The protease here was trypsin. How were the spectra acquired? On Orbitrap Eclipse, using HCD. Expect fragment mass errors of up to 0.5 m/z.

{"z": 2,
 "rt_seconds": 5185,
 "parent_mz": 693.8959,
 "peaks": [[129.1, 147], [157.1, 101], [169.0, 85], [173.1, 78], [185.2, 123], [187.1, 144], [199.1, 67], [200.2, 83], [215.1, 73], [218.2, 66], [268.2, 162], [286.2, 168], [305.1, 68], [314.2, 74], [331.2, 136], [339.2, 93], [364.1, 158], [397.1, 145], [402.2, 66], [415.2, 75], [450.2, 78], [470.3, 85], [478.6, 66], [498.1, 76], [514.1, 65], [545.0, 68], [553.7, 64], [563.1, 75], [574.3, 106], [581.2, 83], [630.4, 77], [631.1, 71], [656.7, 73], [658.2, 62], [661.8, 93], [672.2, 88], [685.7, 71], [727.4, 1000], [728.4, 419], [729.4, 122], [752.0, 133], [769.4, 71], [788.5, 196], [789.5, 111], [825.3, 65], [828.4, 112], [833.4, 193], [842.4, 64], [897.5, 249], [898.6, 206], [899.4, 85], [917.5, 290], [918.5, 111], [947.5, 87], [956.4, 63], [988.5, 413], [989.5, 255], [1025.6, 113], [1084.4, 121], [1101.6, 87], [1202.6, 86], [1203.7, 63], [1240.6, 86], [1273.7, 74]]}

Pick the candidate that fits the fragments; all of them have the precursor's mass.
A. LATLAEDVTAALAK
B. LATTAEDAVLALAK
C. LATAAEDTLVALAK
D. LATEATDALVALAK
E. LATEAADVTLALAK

Answer: A

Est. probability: 99%
Marked peaks:
* 129.1 = y1-H2O
* 157.1 = a2
* 185.2 = b2
* 200.2 = y2-H2O
* 218.2 = y2
* 268.2 = b3-H2O
* 286.2 = b3
* 314.2 = y3-NH3
* 331.2 = y3
* 402.2 = y4
* 450.2 = y9-H2O²⁺
* 470.3 = b5
* 574.3 = y6
* 581.2 = b6-H2O
* 788.5 = y8
* 789.5 = y8 isotope
* 917.5 = y9
* 918.5 = y9 isotope
* 988.5 = y10
* 989.5 = y10 isotope
* 1101.6 = y11
* 1202.6 = y12
* 1203.7 = y12 isotope
* 1240.6 = b13
* 1273.7 = y13